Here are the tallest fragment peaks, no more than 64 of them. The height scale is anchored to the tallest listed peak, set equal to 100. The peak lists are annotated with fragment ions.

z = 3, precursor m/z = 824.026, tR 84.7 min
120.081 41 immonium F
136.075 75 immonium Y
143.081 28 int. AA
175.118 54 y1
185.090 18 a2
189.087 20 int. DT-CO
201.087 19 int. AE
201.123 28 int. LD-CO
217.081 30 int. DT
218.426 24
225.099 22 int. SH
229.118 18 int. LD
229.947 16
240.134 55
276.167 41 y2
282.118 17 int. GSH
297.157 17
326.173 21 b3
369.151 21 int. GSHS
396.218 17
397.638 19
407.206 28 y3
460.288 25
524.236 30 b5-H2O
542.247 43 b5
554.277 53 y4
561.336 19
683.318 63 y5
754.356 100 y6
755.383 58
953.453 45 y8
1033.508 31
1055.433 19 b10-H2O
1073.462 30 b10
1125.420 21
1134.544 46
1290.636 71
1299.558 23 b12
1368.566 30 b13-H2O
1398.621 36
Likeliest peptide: (pyro)-QTLDTYGSHSPESMQAAEFMTR, 0.99
PTMs: cyclisation to pyroglutamate on the N-terminus
Molecular formula: C104H156N28O38S2
Theoretical neutral mass: 2469.0577 Da
Bonds covered: 11 of 21
Protein: Nephrocystin 3-like N-terminal domain-containing protein (KXV57_000471, A0A9P8N8D5)
Residues: 826-847
Neutral mass: 2469.056 Da

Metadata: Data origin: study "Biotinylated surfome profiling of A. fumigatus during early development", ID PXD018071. The sample material stems from Aspergillus fumigatus CEA10. Conditions of this sample: strain: CEA10; extract: SDS buffer extract. Proteins were subjected to digestion with trypsin. The peptides were measured on Q Exactive HF.